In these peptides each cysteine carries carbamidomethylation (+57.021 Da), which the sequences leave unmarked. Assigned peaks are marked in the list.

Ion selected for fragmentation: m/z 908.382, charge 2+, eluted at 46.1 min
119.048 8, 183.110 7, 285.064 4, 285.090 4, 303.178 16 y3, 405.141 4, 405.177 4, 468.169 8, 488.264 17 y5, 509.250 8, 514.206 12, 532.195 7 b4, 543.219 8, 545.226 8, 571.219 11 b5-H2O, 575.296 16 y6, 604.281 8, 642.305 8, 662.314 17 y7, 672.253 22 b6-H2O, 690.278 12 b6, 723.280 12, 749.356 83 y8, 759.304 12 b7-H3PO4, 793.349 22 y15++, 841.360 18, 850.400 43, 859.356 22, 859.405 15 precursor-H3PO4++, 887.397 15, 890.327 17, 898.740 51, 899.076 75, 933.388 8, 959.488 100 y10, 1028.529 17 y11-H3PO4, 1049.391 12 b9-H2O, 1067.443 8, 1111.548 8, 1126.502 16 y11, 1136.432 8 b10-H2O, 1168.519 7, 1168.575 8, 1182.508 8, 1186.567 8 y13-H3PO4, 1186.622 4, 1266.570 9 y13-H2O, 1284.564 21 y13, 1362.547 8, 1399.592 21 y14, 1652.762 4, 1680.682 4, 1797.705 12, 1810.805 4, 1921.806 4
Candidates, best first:
#1 ETWDGTS[+79.9663]PISSSNAGAR [99%]
Monoisotopic mass: 1814.7472 Da
Explained intensity: 51%
Bond coverage: 10 of 16
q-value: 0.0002
Measured neutral mass: 1814.749 Da
Residues whose order the peaks leave open: E1-T2, G5-T6, P8-I9, N13-A14, G15-R17

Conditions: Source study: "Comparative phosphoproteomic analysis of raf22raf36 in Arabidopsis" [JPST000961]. This one is from Arabidopsis thaliana. Proteolysis was carried out with trypsin. Data were collected on TripleTOF 5600.